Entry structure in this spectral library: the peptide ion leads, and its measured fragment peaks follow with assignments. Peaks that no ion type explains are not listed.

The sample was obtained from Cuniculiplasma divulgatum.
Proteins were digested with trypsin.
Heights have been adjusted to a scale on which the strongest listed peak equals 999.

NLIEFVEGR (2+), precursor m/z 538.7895
```text
(86.093,566) = immonium L/I;
(200.137,407) = a2;
(228.131,253) = b2;
(232.137,79) = y2;
(341.214,109) = b3;
(460.256,71) = y4;
(590.279,106) = y5-NH3;
(736.362,670) = y6;
(849.446,723) = y7;
(1076.574,999) = precursor
```
Probability correct: 0.98